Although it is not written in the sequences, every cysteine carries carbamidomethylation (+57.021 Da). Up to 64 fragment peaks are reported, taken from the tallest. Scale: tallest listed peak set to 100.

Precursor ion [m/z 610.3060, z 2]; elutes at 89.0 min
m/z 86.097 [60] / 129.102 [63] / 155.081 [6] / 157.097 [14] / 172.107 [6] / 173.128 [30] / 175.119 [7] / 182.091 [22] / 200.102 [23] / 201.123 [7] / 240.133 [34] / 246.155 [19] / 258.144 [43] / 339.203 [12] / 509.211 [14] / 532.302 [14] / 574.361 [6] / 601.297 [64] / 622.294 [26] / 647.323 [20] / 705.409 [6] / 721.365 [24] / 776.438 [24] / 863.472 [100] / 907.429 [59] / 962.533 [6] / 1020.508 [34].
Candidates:
#1 QAIGEVICSSR (almost certain)
Chemical formula: C49H86N16O18S
Calculated mass: 1218.6027 Da
Mass error: -4.3 ppm
Share of listed intensity explained: 46%
Bond coverage: 6 of 10
From protein: Transcriptional regulator, tetR family (PP_3300, Q88HQ3)
Position in protein: 62-72
Protein's organism: Pseudomonas putida
Precursor neutral mass: 1218.597 Da
Residues whose order the peaks leave open: Q1-A2, G4-E5, C8-S10
Fragment annotation: 86.097 is Imm-L/I, 172.107 is a2, 175.119 is y1, 182.091 is b2-H2O, 200.102 is b2, 509.211 is y4, 601.297 is parent-H2O²⁺, 622.294 is y5, 721.365 is y6, 907.429 is y8, 1020.508 is y9

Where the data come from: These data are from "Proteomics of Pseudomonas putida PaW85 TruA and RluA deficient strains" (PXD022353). Organism(s): Pseudomonas putida KT2440. Experimental condition: strain: PaW85 (KT2440 isogenic); material: whole cells; genotype: wild type; medium: M9 glucose + casamino acids; time: mid-log phase. Cleavage enzyme: trypsin. Instrument = LTQ Orbitrap XL.